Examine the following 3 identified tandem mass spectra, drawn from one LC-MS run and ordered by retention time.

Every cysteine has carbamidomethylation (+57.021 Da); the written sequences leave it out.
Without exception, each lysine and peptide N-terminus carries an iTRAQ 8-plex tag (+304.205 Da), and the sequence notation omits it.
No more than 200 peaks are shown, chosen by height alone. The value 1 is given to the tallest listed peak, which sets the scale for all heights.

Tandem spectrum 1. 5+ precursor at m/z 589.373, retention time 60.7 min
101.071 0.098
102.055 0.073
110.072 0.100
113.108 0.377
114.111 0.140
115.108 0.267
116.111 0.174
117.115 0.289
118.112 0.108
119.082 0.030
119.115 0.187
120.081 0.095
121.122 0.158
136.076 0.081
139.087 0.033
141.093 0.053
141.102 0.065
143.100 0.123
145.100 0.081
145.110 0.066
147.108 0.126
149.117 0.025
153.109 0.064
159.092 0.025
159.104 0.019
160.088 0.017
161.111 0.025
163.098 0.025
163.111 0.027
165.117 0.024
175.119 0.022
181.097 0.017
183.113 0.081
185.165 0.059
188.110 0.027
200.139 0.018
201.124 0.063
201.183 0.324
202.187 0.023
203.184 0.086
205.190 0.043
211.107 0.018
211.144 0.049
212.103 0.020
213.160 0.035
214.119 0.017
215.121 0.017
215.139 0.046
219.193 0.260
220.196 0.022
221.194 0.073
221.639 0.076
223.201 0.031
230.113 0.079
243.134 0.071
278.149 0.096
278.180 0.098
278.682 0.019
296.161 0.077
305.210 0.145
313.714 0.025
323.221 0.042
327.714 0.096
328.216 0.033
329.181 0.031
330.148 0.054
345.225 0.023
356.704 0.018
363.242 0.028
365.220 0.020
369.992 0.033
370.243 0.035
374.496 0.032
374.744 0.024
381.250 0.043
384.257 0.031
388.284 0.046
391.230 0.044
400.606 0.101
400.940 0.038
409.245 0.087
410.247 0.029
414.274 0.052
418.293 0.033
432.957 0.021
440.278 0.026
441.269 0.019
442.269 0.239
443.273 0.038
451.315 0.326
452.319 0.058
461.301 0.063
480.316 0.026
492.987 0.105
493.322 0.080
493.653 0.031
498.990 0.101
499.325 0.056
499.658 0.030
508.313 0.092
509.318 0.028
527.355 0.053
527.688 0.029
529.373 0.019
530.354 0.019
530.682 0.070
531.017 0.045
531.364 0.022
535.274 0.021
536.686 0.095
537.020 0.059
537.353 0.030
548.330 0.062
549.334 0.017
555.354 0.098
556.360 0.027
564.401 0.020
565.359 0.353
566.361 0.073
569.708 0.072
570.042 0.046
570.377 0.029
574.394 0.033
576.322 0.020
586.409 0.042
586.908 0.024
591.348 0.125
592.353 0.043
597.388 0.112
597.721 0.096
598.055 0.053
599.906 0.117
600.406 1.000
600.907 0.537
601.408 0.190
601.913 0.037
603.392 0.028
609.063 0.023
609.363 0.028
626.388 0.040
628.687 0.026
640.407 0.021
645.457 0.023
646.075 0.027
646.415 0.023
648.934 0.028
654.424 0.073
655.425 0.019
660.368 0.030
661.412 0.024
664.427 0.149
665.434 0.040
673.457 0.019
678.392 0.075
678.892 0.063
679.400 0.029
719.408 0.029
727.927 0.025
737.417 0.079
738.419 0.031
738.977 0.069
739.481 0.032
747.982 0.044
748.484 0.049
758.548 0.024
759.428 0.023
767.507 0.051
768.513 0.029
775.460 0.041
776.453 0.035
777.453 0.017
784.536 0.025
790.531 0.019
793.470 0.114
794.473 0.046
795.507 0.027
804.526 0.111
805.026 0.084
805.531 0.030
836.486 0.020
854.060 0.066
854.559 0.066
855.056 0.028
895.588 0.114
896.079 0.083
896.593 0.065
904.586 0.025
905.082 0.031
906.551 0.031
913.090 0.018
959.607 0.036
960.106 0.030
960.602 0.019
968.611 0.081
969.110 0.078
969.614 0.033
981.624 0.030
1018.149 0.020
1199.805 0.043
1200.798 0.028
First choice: HIVLKPPTIVTQVIEVNK as its M+2 isotope
Probability correct: 0.99
Mods: only the fixed ones | Elemental formula: C115[13C]21H234N33[15N]3O34 | Matched intensity: 65% | Organism: Homo sapiens | Observed mass: 2941.829 Da (M+2 peak)
Fragment ions:
600.406,b5++
600.907,b5++ 13C
113.108,reporter
565.359,y2
451.315,y1
117.115,reporter
115.108,reporter
442.269,b1
601.408,b5++ 13C2
119.115,reporter
116.111,reporter
121.122,reporter
664.427,y3
305.210,intact tag
114.111,reporter
793.470,y4
804.526,b9++
118.112,reporter
400.606,b5+++
498.990,b8+++
110.072,Imm-H
101.071,Imm-Q
278.180,b2++
555.354,b2
278.149,internal-PPT-H2O
327.714,b3++
536.686,b9+++
508.313,internal-PPTIV
409.245,internal-PPTI
805.026,b9++ 13C
183.113,internal-VT-H2O
968.611,b12++
230.113,internal-TQ
969.110,b12++ 13C
296.161,internal-PPT
221.639,b1++
566.361,y2 13C
654.424,b3
102.055,Imm-E
569.708,b10+++
243.134,internal-IE
738.977,b8-H2O++
854.060,b10++
854.559,b10++ 13C
201.124,internal-VT
548.330,y2-NH3
537.020,b9+++ 13C
185.165,internal-IV-CO
452.319,y1 13C
499.325,b8+++ 13C
527.355,a2
414.274,a1
767.507,b4
748.484,b8++ 13C
570.042,b10+++ 13C
794.473,y4 13C
215.139,internal-TI
747.982,b8++
1199.805,b5
775.460,y4-H2O
665.434,y3 13C
400.940,b5+++ 13C
443.273,b1 13C
601.913,b5++ 13C3
959.607,b12-H2O++
213.160,internal-IV
969.614,b12++ 13C2
328.216,b3++ 13C
739.481,b8-H2O++ 13C
384.257,b4++
905.082,b11++ 13C
329.181,internal-VTQ
906.551,y5
499.658,b8+++ 13C2
960.106,b12-H2O++ 13C
537.353,b9+++ 13C2
805.531,b9++ 13C2
570.377,b10+++ 13C2
768.513,b4 13C
410.247,internal-PPTI 13C
648.934,b6++
603.392,b11+++
1200.798,b5 13C
509.318,internal-PPTIV 13C
855.056,b10++ 13C2
646.075,b12+++
556.360,b2 13C
904.586,b11++
646.415,y3-H2O
645.457,internal-VLK
432.957,b6+++
1018.149,b13++
212.103,internal-TQ-H2O
960.602,b12-H2O++ 13C2
278.682,b2++ 13C
655.425,b3 13C
441.269,internal-VIEV
549.334,y2-NH3 13C
214.119,internal-VN

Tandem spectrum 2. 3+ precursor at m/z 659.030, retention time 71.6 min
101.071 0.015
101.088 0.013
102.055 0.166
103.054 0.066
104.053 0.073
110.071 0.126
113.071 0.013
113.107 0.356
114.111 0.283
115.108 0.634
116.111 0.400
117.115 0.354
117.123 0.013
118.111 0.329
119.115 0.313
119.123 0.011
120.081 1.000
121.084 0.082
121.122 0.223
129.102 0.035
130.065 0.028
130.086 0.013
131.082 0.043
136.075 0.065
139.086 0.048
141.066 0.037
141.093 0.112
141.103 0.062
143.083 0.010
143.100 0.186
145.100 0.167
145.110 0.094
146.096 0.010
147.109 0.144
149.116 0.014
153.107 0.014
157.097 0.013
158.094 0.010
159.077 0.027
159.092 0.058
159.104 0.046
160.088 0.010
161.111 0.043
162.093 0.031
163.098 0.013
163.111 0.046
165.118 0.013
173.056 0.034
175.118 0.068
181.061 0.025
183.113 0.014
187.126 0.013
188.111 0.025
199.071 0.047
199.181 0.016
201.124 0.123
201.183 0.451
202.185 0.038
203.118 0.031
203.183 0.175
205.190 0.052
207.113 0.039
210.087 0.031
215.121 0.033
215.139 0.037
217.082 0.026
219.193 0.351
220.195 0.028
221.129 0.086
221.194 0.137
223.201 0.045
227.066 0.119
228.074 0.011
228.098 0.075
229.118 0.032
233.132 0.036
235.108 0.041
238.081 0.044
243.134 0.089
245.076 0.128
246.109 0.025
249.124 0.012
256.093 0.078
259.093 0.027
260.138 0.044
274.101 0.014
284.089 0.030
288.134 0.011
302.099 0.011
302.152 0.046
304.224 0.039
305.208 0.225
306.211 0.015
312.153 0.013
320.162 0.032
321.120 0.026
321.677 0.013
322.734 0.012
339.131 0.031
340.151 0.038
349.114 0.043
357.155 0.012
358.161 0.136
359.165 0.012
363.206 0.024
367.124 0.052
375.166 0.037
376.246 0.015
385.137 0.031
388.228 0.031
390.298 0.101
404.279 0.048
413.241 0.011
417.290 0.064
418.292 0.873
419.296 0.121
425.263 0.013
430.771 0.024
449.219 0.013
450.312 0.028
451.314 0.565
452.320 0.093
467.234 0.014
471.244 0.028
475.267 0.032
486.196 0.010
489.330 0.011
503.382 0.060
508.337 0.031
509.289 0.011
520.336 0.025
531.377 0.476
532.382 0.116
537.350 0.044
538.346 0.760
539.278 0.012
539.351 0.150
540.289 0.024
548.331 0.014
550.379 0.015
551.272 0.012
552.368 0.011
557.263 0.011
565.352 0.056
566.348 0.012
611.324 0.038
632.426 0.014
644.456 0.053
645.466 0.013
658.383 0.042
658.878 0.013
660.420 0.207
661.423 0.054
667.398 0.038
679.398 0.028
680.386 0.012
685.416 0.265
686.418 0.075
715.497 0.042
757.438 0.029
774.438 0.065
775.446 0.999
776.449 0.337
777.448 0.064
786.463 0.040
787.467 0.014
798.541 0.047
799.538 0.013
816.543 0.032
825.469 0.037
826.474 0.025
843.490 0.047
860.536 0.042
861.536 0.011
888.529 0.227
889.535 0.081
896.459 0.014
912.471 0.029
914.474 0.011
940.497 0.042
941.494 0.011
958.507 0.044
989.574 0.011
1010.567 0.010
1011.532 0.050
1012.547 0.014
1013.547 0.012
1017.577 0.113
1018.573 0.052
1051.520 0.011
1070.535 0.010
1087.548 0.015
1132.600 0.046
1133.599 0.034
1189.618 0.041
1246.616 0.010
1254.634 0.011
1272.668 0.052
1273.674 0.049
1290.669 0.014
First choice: LIEDIEDGTFSK
Probability correct: 0.99
Mods: only the fixed ones | Elemental formula: C74[13C]14H143N19[15N]2O29 | Matched intensity: 63% | Organism: Homo sapiens | Observed mass: 1974.068 Da | Peptide ends: one end was not made by the enzyme
Fragment ions:
775.446,b4
418.292,b1
538.346,y2
115.108,reporter
451.314,y1
531.377,b2
116.111,reporter
113.107,reporter
117.115,reporter
776.449,b4 13C
118.111,reporter
119.115,reporter
114.111,reporter
685.416,y3
888.529,b5
305.208,intact tag
121.122,reporter
102.055,Imm-E
539.351,y2 13C
358.161,internal-IED
245.076,internal-ED
201.124,internal-DI-CO
419.296,b1 13C
227.066,internal-ED-H2O
532.382,b2 13C
1017.577,b6
390.298,a1
452.320,y1 13C
243.134,internal-IE
221.129,internal-TF-CO
889.535,b5 13C
256.093,internal-DGT-H2O
686.418,y3 13C
777.448,b4 13C2
503.382,a2
1272.668,b9-H2O
1018.573,b6 13C
1273.674,b9-H2O 13C
843.490,y5
1132.600,b7
958.507,y6
131.082,internal-GT-CO
860.536,a5
940.497,y6-H2O
235.108,internal-FS
1189.618,b8
786.463,y4
207.113,internal-FS-CO
667.398,y3-H2O
340.151,internal-IED-H2O
825.469,y5-H2O
141.066,internal-GT-H2O
215.139,internal-IE-CO
173.056,internal-DG
1133.599,b7 13C
229.118,internal-DI
757.438,b4-H2O
471.244,y6-NH3++
159.077,internal-GT
217.082,internal-ED-CO
520.336,y2-H2O
826.474,y5-H2O 13C
306.211,intact tag 13C
1087.548,y7
274.101,internal-DGT
1290.669,b9
632.426,a3
787.467,y4 13C
117.123,reporter
249.124,internal-TF
359.165,internal-IED 13C
861.536,a5 13C
119.123,reporter
413.241,y5-H2O++
989.574,a6
941.494,y6-H2O 13C
1070.535,y7-NH3

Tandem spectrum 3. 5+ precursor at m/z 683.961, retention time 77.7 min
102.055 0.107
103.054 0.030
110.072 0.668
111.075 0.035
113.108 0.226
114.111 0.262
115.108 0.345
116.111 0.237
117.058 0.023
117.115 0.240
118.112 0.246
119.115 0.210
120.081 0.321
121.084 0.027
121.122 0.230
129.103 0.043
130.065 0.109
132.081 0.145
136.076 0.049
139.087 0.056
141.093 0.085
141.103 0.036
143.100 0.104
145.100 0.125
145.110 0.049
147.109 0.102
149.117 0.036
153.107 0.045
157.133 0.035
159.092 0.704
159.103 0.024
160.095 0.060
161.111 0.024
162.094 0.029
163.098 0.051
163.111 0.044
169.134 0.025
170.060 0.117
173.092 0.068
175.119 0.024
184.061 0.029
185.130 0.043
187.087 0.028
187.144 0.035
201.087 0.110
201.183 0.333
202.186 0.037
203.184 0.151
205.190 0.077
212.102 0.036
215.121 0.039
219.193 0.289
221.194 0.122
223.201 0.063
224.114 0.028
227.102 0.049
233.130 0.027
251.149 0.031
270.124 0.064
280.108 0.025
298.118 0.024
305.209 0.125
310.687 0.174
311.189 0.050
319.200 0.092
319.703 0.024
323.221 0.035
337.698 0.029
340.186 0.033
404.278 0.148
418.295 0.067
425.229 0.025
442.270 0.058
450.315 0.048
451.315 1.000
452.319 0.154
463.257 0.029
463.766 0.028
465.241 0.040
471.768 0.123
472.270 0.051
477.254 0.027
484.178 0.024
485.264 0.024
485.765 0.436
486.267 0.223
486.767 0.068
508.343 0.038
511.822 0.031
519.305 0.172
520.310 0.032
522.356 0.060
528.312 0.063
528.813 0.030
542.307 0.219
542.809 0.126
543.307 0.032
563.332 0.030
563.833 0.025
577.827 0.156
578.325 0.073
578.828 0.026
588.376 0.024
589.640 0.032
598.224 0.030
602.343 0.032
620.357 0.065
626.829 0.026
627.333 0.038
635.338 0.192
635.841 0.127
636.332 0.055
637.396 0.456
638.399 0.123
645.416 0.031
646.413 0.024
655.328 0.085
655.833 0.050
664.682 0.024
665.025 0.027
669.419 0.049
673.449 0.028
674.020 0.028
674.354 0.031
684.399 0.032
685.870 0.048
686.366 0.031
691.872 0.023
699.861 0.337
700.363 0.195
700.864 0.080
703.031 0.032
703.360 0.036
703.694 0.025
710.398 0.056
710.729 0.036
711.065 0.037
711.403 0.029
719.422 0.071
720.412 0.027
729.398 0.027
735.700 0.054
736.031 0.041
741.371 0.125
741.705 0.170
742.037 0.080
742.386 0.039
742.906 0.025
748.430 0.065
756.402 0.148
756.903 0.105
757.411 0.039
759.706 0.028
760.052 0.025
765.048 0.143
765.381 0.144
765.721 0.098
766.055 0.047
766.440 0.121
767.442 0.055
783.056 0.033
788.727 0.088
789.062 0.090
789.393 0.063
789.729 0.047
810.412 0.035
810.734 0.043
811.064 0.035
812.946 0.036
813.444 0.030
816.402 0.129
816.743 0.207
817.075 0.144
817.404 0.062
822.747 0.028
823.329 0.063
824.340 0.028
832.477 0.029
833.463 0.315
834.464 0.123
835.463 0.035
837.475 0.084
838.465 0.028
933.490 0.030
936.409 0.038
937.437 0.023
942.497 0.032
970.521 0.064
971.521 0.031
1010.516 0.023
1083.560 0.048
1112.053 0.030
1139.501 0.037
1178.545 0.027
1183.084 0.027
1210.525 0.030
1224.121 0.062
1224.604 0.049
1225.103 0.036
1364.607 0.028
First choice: VDTVNHLADELINSGHSDAATIAEWK as its M+1 isotope
Probability correct: 0.90
Other possibilities: VDTVNHLADELIN(+0.98)SGHSDAATIAEWK [0.10]
Mods: only the fixed ones | Elemental formula: C135[13C]14H236N40[15N]2O49 | Matched intensity: 64% | Organism: Homo sapiens | Observed mass: 3414.769 Da (M+1 peak)
Fragment ions (best match):
451.315,y1
159.092,Imm-W
110.072,Imm-H
637.396,y2
485.765,b6++
115.108,reporter
699.861,b10++
833.463,b5
114.111,reporter
118.112,reporter
117.115,reporter
116.111,reporter
121.122,reporter
113.108,reporter
486.267,b6++ 13C
542.307,b7++
119.115,reporter
700.363,b10++ 13C
635.338,b9++
310.687,y2-NH3++
519.305,b2
741.705,b18+++ 13C
577.827,b8++
452.319,y1 13C
404.278,b1
756.402,b11++
765.381,b19+++ 13C
765.048,b19+++
635.841,b9++ 13C
542.809,b7++ 13C
741.371,b18+++
638.399,y2 13C
834.464,b5 13C
766.440,y3
201.087,internal-AE
102.055,Imm-E
756.903,b11++ 13C
765.721,b19+++ 13C2
319.200,y2++
789.062,b20+++ 13C
788.727,b20+++
837.475,y4
700.864,b10++ 13C2
742.037,b18+++ 13C2
578.325,b8++ 13C
719.422,b4
486.767,b6++ 13C2
173.092,internal-AT
748.430,y3-H2O
620.357,b3
970.521,b6
789.393,b20+++ 13C2
160.095,Imm-W 13C
767.442,y3 13C
311.189,y2-NH3++ 13C
1224.604,b21-NH3++
789.729,b20+++ 13C3
766.055,b19+++ 13C3
185.130,internal-LA
757.411,b11++ 13C2
627.333,b9-NH3++ 13C
812.946,b12++
703.360,b17+++ 13C
1225.103,b21-NH3++ 13C
157.133,internal-LA-CO
835.463,b5 13C2
111.075,Imm-H 13C
543.307,b7++ 13C2
703.031,b17+++
520.310,b2 13C
602.343,b3-H2O
251.149,internal-HL
971.521,b6 13C
674.354,b16+++ 13C
813.444,b12++ 13C
933.490,b15-NH3++
674.020,b16+++
477.254,b6-NH3++
578.828,b8++ 13C2
626.829,b9-NH3++
703.694,b17+++ 13C2
319.703,y2++ 13C
1010.516,b16++

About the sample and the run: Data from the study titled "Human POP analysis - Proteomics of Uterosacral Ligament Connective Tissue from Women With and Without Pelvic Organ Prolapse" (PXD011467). The sample was prepared from Homo sapiens. The study looks for proteins that differ in uterosacral ligament connective tissue between women with pelvic organ prolapse and control women. Tissue from four prolapse patients and four controls was labelled with iTRAQ, and the labelled samples were pooled and analysed together; candidates were checked by western blot. Sample details: material: uterosacral ligament connective tissue. Proteolytic enzyme: trypsin. MS/MS acquired on Q Exactive.